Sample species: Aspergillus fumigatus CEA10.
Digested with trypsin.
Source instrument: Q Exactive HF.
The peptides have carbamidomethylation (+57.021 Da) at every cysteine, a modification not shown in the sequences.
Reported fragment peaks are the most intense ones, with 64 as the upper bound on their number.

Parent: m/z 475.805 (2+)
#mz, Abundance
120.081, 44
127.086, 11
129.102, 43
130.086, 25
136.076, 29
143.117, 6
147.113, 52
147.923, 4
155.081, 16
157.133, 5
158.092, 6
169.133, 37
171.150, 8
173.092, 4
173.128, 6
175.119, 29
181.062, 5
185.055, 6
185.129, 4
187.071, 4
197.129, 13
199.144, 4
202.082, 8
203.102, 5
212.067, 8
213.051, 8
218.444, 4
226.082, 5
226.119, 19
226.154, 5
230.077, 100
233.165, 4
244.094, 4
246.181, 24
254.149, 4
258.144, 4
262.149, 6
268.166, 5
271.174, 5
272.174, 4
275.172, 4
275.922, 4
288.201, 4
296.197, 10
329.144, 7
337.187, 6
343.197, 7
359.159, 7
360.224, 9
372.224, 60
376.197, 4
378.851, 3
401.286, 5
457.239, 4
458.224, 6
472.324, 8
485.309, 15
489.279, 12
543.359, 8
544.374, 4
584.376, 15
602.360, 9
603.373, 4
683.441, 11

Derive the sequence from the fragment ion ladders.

Neutral mass 949.595 Da (precursor m/z 475.805, 2+).

y ions, from the C-terminus, starting at water plus a proton (19.018):
y1 147.113: +128.095 = K
y2 275.172: +128.059 = Q
y3 372.224: +97.052 = P
y4 485.309: +113.085 = L/I
y5 584.376: +99.067 = V
y6 683.441: +99.065 = V
Last y -> MH+ (whole peptide): 267.16 = a gap that this step does not resolve

These singly charged ions give only part of the sequence: [267.16]VVLPQK. Leu and Ile weigh the same, so both are written L.

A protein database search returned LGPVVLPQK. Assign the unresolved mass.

- LGP: calculated 267.158, observed 267.16
Total: 949.596 Da calculated, 949.595 Da from the precursor.

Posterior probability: 99%
Fragment ions:
- 147.113: y1
- 275.172: y2
- 372.224: y3
- 485.309: y4
- 584.376: y5
- 683.441: y6
- 268.166: b3
- 129.102: y1-18
- 130.086: y1-17
- 258.144: y2-17
- 143.117: a2
- 254.149: internal-GPV
- 296.197: internal-PVV